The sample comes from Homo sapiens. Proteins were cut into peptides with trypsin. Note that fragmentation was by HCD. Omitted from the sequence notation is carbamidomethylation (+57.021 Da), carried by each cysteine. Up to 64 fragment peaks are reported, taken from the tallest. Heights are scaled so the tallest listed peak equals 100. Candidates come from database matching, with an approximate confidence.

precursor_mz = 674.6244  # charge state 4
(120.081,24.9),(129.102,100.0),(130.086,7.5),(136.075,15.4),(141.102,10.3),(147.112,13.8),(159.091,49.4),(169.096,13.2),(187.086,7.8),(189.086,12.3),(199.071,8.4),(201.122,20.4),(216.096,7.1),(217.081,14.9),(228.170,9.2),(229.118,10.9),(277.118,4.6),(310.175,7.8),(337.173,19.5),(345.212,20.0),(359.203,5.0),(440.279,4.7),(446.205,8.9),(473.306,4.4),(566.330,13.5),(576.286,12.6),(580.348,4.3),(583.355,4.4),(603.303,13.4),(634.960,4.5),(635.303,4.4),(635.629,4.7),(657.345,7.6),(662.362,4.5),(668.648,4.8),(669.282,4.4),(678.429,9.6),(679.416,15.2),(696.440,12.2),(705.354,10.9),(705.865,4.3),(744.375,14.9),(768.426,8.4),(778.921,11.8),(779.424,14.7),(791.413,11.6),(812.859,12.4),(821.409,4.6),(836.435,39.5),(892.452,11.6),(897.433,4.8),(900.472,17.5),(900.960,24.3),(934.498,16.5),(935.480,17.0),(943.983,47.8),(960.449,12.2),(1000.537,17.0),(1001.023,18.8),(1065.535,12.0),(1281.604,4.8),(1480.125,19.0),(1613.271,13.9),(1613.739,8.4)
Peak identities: {"129.10": "y(1)-H2O", "943.98": "y(16)²⁺", "836.44": "y(14)²⁺", "120.08": "b(2)-H2O²⁺", "201.12": "y(2)-NH3", "337.17": "y(6)-NH3²⁺", "900.47": "y(15)²⁺", "935.48": "y(16)-NH3²⁺", "1000.54": "y(17)²⁺", "136.08": "immonium Y", "679.42": "b(6)-NH3", "779.42": "y(13)²⁺ iso1", "147.11": "y(1)", "566.33": "b(5)-NH3", "696.44": "b(6)", "778.92": "y(13)²⁺", "791.41": "y(7)", "678.43": "b(6)-H2O", "130.09": "y(1)-NH3", "583.36": "b(5)", "580.35": "y(10)²⁺"}
Call: QKQVVILSQDSFYRVLTSEQKAK (0.90)
Modifications: none
Chemical formula: C120H199N33O37
Calculated mass: 2694.4705 Da
Matched intensity: 49%
Source protein: Uridine-cytidine kinase 2 (UCK2, Q9BZX2)
Protein positions: 53-75
Protein's organism: Homo sapiens
Neutral mass: 2694.468 Da
Residues the ladder does not order: Q1-V5, S11-Y13, R14-L16, T17-A22